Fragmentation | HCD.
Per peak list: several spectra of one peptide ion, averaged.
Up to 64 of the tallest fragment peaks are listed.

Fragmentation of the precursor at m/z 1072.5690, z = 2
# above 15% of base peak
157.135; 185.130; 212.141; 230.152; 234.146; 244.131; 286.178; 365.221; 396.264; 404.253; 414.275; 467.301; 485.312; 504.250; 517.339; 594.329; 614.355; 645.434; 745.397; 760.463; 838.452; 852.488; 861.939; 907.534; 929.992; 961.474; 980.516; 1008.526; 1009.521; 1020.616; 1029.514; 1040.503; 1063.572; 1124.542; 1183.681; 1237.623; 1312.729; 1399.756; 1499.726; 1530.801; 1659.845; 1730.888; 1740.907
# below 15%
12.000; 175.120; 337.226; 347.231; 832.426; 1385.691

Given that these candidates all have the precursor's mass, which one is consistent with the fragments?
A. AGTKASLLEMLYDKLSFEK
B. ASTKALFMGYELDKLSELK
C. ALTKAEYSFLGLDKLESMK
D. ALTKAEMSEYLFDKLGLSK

Option D, ALTKAEMSEYLFDKLGLSK. Ion types: b and y; matched: 2 for A, 1 for B, 10 for C and 28 for D.

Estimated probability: 99%
Annotation:
230.15: int TK
1399.76: y12
1730.89: y15
1659.85: y14
645.43: y6
1530.80: y13
404.25: y4
614.36: b6
485.31: b5
980.52: y17²⁺
1063.57: precursor-H2O²⁺
907.53: y8
1183.68: y10
929.99: y16²⁺
467.30: b5-H2O
185.13: b2
517.34: y5
1020.62: y9
745.40: b7
760.46: y7
1312.73: y11
244.13: int DK
234.15: y2
1499.73: b13
1237.62: b11
286.18: b3
1124.54: b10
212.14: int TK-H2O
157.14: a2
396.26: b4-H2O
961.47: b9
1740.91: b15
414.28: b4
832.43: b8
347.23: y3